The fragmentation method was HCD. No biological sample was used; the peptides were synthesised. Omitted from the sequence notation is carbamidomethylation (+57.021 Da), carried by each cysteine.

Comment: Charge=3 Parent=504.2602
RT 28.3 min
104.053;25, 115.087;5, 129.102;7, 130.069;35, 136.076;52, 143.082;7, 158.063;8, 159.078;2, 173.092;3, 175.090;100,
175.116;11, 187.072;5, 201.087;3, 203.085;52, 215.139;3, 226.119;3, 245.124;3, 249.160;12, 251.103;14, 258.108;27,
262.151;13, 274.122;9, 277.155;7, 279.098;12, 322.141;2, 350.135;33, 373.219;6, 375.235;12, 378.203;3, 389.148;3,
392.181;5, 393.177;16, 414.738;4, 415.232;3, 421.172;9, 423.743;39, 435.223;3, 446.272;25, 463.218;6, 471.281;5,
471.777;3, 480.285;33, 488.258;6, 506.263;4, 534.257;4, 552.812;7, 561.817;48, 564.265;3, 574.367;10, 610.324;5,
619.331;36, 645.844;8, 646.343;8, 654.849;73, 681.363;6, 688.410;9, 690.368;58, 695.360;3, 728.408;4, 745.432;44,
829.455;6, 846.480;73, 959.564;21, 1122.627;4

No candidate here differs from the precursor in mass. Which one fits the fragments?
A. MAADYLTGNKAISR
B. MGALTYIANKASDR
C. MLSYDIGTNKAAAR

Answer: A (MAADYLTGNKAISR). Matched b and y fragment ions: 19 for A, 2 for B and 2 for C.

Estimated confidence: very high, 99%
Labelled peaks: y2 at 262.15; y3 at 375.24; y4 at 446.27; y5 at 574.37; y6 at 688.41; y7 at 745.43; y7^2+ at 373.22; y8 at 846.48; y8^2+ at 423.74; y9 at 959.56; y9^2+ at 480.29; y10 at 1122.63; y10^2+ at 561.82; y11^2+ at 619.33; y12^2+ at 654.85; y13^2+ at 690.37; b2 at 203.09; b3 at 274.12; b4 at 389.15; y2-NH3 at 245.12; y7-NH3 at 728.41; y8-NH3 at 829.46; y8-H2O^2+ at 414.74; y8-NH3^2+ at 415.23; y9-H2O^2+ at 471.28; y9-NH3^2+ at 471.78; y10-H2O^2+ at 552.81; y11-H2O^2+ at 610.32; y12-H2O^2+ at 645.84; y13-H2O^2+ at 681.36; a2 at 175.09; AA-CO internal at 115.09; AA internal at 143.08; TG internal at 159.08; AD internal at 187.07; LT internal at 215.14; YL-CO internal at 249.16; DY-CO internal at 251.10; AAD internal at 258.11; YL internal at 277.16; DY internal at 279.10; ADY internal at 350.14; YLT internal at 378.20; DYL internal at 392.18; AADY internal at 421.17; YLTG internal at 435.22; ADYL internal at 463.22; M immonium at 104.05; Y immonium at 136.08; y12-H2O^2+ 13C at 646.34